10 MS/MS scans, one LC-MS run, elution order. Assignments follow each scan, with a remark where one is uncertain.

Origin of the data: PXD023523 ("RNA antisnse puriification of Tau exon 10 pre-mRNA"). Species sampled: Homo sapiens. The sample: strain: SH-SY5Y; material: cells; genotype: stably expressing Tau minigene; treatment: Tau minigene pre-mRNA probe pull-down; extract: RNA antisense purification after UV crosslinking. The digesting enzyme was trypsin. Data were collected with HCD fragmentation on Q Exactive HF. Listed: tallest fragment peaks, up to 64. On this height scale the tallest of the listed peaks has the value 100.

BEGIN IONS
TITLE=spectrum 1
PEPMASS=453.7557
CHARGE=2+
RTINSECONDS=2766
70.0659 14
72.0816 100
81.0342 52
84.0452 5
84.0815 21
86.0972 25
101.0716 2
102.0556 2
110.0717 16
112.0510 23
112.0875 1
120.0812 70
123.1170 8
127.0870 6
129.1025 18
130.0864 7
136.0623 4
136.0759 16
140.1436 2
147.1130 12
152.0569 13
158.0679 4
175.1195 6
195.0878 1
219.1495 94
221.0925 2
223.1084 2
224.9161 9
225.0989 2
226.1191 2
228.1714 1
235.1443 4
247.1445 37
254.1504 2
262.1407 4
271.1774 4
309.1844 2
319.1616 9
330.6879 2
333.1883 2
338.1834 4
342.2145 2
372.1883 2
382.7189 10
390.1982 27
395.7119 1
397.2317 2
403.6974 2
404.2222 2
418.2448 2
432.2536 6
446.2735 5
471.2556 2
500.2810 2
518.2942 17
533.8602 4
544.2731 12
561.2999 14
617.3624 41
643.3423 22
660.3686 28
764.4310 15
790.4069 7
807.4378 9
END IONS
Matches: {"VFVK(carb)AGDK": "90%"}
PTMs: carbamylation on K4; Precursor mass error: -0.2 ppm; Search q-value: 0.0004; From protein: Methylcrotonoyl-CoA carboxylase subunit alpha, mitochondrial (MCCC1, Q96RQ3); Location: 660-667; Species: Homo sapiens
Peak labels: immonium V = 72.0816; a2 = 219.1495; immonium F = 120.0812; b2 = 247.1445; y6 = 660.3686; y4 = 390.1982; y6-NH3 = 643.3423; immonium K-NH3 = 84.0815; y1-H2O = 129.1025; y5 = 561.2999; y5-NH3 = 544.2731; y1 = 147.1130; y3 = 319.1616; y7 = 807.4378; y1-NH3 = 130.0864; y7-NH3 = 790.4069; y2 = 262.1407; int VK(carb) = 271.1774; int FVK(carb) = 418.2448; y6 2+ = 330.6879; y7 2+ = 404.2222; y4-H2O = 372.1883; int VK(carb)A = 342.2145; y7-NH3 2+ = 395.7119

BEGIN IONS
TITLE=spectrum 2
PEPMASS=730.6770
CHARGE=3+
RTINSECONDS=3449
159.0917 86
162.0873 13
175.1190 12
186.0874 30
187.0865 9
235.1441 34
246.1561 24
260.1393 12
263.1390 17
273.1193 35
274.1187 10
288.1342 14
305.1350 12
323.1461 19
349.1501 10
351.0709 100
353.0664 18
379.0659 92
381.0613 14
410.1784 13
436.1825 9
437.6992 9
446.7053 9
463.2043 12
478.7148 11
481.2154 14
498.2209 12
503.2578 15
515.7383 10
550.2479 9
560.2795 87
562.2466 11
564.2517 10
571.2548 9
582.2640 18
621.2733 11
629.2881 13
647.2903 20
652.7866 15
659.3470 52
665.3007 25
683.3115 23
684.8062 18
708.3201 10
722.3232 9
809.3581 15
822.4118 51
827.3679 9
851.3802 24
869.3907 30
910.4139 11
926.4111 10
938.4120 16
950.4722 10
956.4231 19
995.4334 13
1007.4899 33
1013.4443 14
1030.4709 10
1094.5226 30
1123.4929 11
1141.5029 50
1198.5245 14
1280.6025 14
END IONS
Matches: {"NAHSATTWSGQYVGGAEARIN": "85%"}
PTMs: none; Precursor mass error: -7.2 ppm; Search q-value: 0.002; From protein: Streptavidin (P22629); Location: 109-129; Species: Streptomyces avidinii; Cleavage: one end was not made by the enzyme
Peak labels: immonium W = 159.0917; b11 = 1141.5029; int SGQ = 273.1193; b2 = 186.0874; b8 = 869.3907; b7-H2O = 665.3007; b8-H2O = 851.3802; b7 = 683.3115; b3 = 323.1461; b9 = 956.4231; b6 = 582.2640; b9-H2O = 938.4120; b12 2+ = 652.7866; b10 = 1013.4443; b5 = 481.2154; b10-H2O = 995.4334; b4 = 410.1784; b5-H2O = 463.2043; b3-H2O = 305.1350; b10-H2O 2+ = 498.2209; b11-H2O 2+ = 562.2466; b9 2+ = 478.7148; b11-H2O = 1123.4929; b6-H2O = 564.2517; int GQY = 349.1501; int SGQY = 436.1825; b14-NH3 2+ = 722.3232; b11 2+ = 571.2548

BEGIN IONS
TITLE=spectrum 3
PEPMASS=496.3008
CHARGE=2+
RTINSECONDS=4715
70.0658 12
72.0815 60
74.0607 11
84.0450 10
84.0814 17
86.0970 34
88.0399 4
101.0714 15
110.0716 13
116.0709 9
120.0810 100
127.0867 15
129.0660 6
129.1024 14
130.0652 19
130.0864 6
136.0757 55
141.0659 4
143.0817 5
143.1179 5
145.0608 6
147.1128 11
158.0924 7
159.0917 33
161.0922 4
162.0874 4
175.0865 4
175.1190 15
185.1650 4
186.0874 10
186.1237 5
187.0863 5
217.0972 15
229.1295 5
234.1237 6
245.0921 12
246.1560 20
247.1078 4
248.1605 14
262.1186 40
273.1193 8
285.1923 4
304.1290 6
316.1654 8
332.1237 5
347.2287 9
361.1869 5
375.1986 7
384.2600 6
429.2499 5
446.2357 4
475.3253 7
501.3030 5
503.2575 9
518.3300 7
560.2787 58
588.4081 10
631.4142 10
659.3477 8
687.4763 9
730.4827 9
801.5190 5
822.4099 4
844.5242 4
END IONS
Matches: {"FNVLK(carb)VTK": "90%"}
PTMs: carbamylation on K5; Precursor mass error: +0.8 ppm; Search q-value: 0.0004; From protein: Small ribosomal subunit protein uS17 (RPS11, P62280); Location: 140-147; Species: Homo sapiens
Peak labels: immonium F = 120.0810; immonium V = 72.0815; b2 = 262.1186; immonium L/I = 86.0970; immonium K-NH3 = 84.0814; y2 = 248.1605; y1-H2O = 129.1024; b2-NH3 = 245.0921; immonium T = 74.0607; y1 = 147.1128; y5 = 631.4142; y3 = 347.2287; y6 = 730.4827; y4 = 518.3300; y1-NH3 = 130.0864; a2 = 234.1237; int VLK(carb) = 384.2600; b3 = 361.1869; y4-NH3 = 501.3030; y7 = 844.5242

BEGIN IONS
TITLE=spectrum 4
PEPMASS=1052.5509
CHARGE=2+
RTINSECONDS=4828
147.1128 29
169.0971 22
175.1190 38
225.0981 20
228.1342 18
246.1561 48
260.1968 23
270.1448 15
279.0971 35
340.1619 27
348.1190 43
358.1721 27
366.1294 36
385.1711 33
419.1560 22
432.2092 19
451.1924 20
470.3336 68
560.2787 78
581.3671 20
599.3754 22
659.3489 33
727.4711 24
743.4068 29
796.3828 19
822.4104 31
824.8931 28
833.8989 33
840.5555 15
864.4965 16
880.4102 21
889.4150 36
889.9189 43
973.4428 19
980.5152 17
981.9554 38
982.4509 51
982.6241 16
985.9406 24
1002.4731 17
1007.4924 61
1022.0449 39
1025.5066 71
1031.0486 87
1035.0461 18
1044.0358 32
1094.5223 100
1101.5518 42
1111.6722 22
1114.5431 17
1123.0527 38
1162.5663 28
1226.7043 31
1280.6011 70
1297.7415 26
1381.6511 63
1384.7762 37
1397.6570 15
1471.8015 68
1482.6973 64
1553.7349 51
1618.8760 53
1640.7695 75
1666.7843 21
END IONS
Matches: {"EGK(carb)QFSSADEAALKEPIIK": "90%"}
PTMs: carbamylation on K3; Precursor mass error: +1.2 ppm; From protein: Methylcrotonoyl-CoA carboxylase beta chain, mitochondrial (MCCC2, Q9HCC0); Location: 493-511; Species: Homo sapiens
Peak labels: y14 = 1471.8015; y4 = 470.3336; y15 = 1618.8760; y13 = 1384.7762; prec-NH3 2+ = 1044.0358; y11 = 1226.7043; y1 = 147.1128; b3-H2O = 340.1619; b3 = 358.1721; y12 = 1297.7415; y6 = 727.4711; y2 = 260.1968; y5 = 599.3754; y10 = 1111.6722; y5-H2O = 581.3671; y9 = 982.6241; y7 = 840.5555

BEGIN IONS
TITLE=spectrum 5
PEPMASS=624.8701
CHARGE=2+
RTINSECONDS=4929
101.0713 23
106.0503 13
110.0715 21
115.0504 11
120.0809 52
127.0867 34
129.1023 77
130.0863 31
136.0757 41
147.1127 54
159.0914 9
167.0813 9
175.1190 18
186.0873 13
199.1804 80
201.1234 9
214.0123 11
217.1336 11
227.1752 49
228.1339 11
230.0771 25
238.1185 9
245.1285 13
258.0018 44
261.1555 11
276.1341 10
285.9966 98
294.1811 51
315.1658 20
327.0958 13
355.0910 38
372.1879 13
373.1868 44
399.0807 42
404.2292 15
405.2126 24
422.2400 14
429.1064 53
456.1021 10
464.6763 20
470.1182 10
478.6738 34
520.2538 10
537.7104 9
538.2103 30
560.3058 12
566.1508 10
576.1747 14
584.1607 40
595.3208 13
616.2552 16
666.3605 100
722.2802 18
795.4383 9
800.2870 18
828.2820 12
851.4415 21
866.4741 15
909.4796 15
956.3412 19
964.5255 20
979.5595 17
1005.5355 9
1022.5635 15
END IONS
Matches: {"LIINSLYK(carb)NK": "90%"}
PTMs: carbamylation on K8; Precursor mass error: +1.5 ppm; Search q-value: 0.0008; From protein: Endoplasmin (HSP90B1, P14625); Location: 88-97; Species: Homo sapiens
Peak labels: a2 = 199.1804; y1-H2O = 129.1023; y1 = 147.1127; b2 = 227.1752; immonium Y = 136.0757; y1-NH3 = 130.0863; int INS = 315.1658; y7 = 909.4796; y8 = 1022.5635; y4 = 595.3208; y2 = 261.1555; y8-NH3 = 1005.5355; y6 = 795.4383

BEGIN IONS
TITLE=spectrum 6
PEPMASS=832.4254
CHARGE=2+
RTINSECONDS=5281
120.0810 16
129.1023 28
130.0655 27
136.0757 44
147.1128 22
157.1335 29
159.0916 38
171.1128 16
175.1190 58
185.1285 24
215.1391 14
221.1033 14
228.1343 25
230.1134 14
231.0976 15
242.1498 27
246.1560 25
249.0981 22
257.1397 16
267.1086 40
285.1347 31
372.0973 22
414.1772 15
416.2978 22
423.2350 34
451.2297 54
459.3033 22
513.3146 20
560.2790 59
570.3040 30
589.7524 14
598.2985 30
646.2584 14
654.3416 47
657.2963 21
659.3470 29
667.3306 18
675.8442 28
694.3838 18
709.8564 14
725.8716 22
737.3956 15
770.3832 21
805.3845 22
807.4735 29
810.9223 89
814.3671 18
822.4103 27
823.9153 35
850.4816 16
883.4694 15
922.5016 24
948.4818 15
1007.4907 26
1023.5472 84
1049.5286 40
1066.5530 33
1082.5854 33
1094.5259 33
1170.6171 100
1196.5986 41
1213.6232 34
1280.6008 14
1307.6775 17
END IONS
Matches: {"ALEHFTDLYDIK(carb)R": "80%"}
Peak labels: y1 = 175.1190; b4 = 451.2297; immonium Y = 136.0757; y9-NH3 = 1196.5986; y8-NH3 = 1049.5286; prec-NH3 2+ = 823.9153; y9 = 1213.6232; a4 = 423.2350; y8 = 1066.5530; a5 = 570.3040; b5 = 598.2985; a2 = 157.1335; y10 2+ = 675.8442; b2 = 185.1285; y3 = 459.3033; b7 = 814.3671; y10-NH3 2+ = 667.3306; immonium F = 120.0810; y6 = 850.4816; int EHF = 414.1772; y7-NH3 = 948.4818; y5 = 737.3956

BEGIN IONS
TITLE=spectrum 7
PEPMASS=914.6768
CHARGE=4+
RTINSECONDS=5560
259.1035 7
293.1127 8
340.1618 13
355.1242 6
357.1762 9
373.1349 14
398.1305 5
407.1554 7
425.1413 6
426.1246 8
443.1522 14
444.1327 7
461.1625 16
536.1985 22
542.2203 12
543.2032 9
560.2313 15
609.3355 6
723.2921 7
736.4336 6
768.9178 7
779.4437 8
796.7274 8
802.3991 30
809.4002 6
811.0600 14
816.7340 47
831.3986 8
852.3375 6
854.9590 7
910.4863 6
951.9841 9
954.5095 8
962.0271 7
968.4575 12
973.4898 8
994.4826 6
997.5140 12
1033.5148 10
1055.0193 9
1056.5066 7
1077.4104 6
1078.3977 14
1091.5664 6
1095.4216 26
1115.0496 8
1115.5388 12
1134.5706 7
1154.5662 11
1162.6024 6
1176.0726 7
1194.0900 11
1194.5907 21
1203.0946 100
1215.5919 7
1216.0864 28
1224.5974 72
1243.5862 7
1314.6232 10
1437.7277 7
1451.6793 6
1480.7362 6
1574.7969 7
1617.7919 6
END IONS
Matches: {"SGNSDVYENEIPGGQYTNLHFQAHSMGLGSK(carb)FK": "80%"}
Peak labels: y22 2+ = 1224.5974; y22 3+ = 816.7340; y22-NH3 2+ = 1216.0864; b10 = 1095.4216; int YENE = 536.1985; b5 = 461.1625; b6 = 560.2313; b5-H2O = 443.1522; b10-NH3 = 1078.3977; int ENE = 373.1349; int PGGQ = 340.1618; y9 = 997.5140; b6-H2O = 542.2203; b6-NH3 = 543.2032; int NEI = 357.1762; y18 2+ = 1055.0193; int YE = 293.1127; y17 2+ = 973.4898; y7 = 779.4437; y22-H2O 2+ = 1215.5919; b7 = 723.2921; b3 = 259.1035; int YEN = 407.1554; y10 = 1134.5706; y21 2+ = 1176.0726; b5-NH3 = 444.1327; int ENE-H2O = 355.1242; b8 = 852.3375; y13 = 1480.7362; b10-H2O = 1077.4104; y5 = 609.3355; y14 2+ = 809.4002; y14 = 1617.7919; y8 = 910.4863

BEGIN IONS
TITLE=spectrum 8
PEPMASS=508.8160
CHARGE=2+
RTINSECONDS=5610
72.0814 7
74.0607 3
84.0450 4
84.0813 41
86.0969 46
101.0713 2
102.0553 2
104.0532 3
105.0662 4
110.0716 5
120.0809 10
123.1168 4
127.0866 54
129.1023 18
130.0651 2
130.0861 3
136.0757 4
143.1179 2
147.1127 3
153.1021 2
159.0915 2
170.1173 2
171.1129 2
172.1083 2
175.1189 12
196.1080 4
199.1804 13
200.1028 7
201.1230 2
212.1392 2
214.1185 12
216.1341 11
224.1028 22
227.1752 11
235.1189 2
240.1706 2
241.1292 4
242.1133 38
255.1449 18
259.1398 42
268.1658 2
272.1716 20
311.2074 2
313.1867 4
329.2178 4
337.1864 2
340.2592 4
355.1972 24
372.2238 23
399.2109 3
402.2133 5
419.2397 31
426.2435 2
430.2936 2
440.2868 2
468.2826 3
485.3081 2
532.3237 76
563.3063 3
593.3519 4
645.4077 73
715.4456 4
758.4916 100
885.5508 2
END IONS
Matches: {"SK(carb)LILFPR": "85%"}
PTMs: carbamylation on K2; Precursor mass error: -0.4 ppm; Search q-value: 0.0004; From protein: Large ribosomal subunit protein eL13 (RPL13, P26373); Location: 122-129; Species: Homo sapiens
Peak labels: y6 = 758.4916; y4 = 532.3237; y5 = 645.4077; immonium L/I = 86.0969; b2 = 259.1398; b2-NH3 = 242.1133; y3 = 419.2397; b3-NH3 = 355.1972; b3 = 372.2238; y2 = 272.1716; y2-NH3 = 255.1449; int LI-CO = 199.1804; y1 = 175.1189; int LI = 227.1752; immonium F = 120.0809; y3-NH3 = 402.2133; b2-H2O = 241.1292; int LIL = 340.2592; b4-NH3 = 468.2826; b4 = 485.3081

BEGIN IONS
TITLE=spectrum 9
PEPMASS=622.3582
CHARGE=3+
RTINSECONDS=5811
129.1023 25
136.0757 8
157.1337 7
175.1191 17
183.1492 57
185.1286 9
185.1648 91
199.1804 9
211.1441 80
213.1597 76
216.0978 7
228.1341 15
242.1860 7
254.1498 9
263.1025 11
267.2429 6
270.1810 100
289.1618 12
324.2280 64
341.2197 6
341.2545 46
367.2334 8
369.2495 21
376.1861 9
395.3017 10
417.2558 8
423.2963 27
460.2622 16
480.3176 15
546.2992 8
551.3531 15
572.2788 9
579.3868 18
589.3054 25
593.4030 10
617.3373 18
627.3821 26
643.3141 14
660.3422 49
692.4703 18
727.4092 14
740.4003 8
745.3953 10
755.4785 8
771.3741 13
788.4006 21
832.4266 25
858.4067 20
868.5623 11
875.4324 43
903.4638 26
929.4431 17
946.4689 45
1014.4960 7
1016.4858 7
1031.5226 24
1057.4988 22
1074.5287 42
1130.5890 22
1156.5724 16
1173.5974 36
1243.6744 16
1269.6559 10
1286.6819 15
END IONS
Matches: {"VLGVPIIVQASQAEK(carb)NR": "90%"}
PTMs: carbamylation on K15; Precursor mass error: -0.1 ppm; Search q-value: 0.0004; From protein: RNA-binding protein 39 (RBM39, Q14498); Location: 218-234; Species: Homo sapiens
Peak labels: b3 = 270.1810; a2 = 185.1648; int PI = 211.1441; b2 = 213.1597; int PII = 324.2280; int PI-CO = 183.1492; y5 = 660.3422; a4 = 341.2545; y8 = 946.4689; y7 = 875.4324; y9 = 1074.5287; y10 = 1173.5974; int VPII = 423.2963; y4 = 589.3054; y9-NH3 = 1057.4988; b4 = 369.2495; y6 = 788.4006; y7-NH3 = 858.4067; b7 = 692.4703; b6 = 579.3868; y8-NH3 = 929.4431; y1 = 175.1191; y10-NH3 = 1156.5724; y3 = 460.2622; y11 = 1286.6819; int PIIVQ = 551.3531; int VQ = 228.1341; y5-NH3 = 643.3141; y6-NH3 = 771.3741; y2 = 289.1618; y11-NH3 = 1269.6559; y4-NH3 = 572.2788; int GVP = 254.1498; int LGVP = 367.2334; y13-NH3 2+ = 740.4003; a3 = 242.1860; int SQ = 216.0978; int IVQ = 341.2197

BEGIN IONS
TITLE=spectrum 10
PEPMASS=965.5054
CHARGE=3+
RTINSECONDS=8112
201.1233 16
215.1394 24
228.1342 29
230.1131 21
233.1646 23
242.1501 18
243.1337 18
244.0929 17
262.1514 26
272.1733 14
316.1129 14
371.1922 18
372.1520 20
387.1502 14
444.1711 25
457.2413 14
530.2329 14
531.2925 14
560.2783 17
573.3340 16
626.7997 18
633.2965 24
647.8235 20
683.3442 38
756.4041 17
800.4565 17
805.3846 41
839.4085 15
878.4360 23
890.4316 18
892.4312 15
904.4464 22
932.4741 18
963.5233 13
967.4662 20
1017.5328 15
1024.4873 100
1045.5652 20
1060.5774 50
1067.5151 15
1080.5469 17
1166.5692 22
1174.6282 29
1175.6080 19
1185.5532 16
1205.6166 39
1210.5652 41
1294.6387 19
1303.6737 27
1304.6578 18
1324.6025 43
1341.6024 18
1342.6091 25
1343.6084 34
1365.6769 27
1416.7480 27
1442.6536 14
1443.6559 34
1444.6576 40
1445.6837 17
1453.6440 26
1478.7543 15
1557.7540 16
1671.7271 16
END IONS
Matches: {"LGDPAEYAHLVQAIIENP(ox)FLNGEVIR": "30%"}
Peak labels: y9 = 1060.5774; b13 2+ = 683.3442; y10 = 1174.6282; b13 = 1365.6769; y11 = 1303.6737; y12 = 1416.7480; b11 = 1166.5692; b12 2+ = 647.8235; b12 = 1294.6387; y13-H2O 2+ = 756.4041; y7 = 800.4565; y5 = 573.3340; b10 = 1067.5151; b14 = 1478.7543